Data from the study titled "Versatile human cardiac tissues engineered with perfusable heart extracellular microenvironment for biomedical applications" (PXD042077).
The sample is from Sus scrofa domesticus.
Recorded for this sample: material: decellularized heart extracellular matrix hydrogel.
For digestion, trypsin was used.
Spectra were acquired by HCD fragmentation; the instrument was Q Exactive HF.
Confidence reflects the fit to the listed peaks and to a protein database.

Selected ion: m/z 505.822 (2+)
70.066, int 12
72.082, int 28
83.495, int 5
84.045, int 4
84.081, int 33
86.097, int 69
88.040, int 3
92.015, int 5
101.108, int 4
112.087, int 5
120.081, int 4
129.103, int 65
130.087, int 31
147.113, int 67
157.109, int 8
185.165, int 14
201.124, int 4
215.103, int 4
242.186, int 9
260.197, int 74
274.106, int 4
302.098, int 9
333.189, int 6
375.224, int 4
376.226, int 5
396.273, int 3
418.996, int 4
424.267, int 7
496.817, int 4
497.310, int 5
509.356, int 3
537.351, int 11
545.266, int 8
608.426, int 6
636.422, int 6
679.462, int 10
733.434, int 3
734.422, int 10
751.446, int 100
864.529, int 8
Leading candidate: RPGIIVDLK
Conf.: near certain, 99%
Mods: none | Formula: C46H83N13O12 | Bond coverage: 5 of 8 | Residues the ladder does not order: R1-I4
Identified fragments: imm(P) = 70.066, imm(V) = 72.082, imm(K-NH3) = 84.081, imm(L/I) = 86.097, imm(D) = 88.040, imm(K) = 101.108, imm(R-NH3) = 112.087, y1-H2O = 129.103, y1-NH3 = 130.087, y1 = 147.113, internal-VD = 215.103, y2-H2O = 242.186, y2 = 260.197, y3 = 375.224, b7 2+ = 376.226, a4 = 396.273, b4 = 424.267, parent-H2O 2+ = 496.817, parent-NH3 2+ = 497.310, a5 = 509.356, b5 = 537.351, a6 = 608.426, b6 = 636.422, b7-H2O = 733.434, b7-NH3 = 734.422, b7 = 751.446, b8 = 864.529